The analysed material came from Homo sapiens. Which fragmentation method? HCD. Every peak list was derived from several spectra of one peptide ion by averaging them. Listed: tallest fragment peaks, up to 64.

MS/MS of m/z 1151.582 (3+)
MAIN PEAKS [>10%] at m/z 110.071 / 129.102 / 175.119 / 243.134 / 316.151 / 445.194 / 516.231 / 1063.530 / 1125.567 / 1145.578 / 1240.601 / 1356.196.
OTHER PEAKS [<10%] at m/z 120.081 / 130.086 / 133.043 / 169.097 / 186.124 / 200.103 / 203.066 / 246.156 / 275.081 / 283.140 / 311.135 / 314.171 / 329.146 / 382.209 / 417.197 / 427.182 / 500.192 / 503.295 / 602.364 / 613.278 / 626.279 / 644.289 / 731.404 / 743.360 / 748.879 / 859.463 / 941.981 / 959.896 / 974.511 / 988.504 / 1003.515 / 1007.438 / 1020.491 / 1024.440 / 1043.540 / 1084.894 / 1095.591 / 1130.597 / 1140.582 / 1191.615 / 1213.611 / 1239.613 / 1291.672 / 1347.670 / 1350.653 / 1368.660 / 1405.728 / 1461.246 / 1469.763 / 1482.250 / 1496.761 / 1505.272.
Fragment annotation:
175.119 → y1 +R
503.295 → y4 +NTL
602.364 → y5 +V
731.404 → y6 +E
859.463 → y7 +Q
988.504 → y8 +E
1125.567 → y9 +H
1239.613 → y10 +N
203.066 → b2 +SD
316.151 → b3 +L
445.194 → b4 +E
516.231 → b5 +A
644.289 → b6 +Q
743.360 → b7 +V
1043.540 → b18++
186.124 → y3-H2O++
1350.653 → y11-NH3
427.182 → b4-H2O
626.279 → b6-H2O
417.197 → a4
1145.578 → precursor-H2O+++
311.135 → int EAQ-H2O
314.171 → int LEA
329.146 → int EAQ
110.071 → immonium H
133.043 → immonium C(cam)
Shortlist:
* SDLEAQVESLKEELLC(+57.02)LKQNHEQEVNTLR [almost certain]
Chemical formula: C145H242N42O53S; Theoretical neutral mass: 3451.7253 Da; Bonds covered: 15 of 28; Protein match: Keratin, type I cuticular Ha3-I (KRT33A, O76009); Protein positions: 174-202; Species: Homo sapiens; Residues whose order the peaks leave open: S1-D2, E8-K18, N26-L28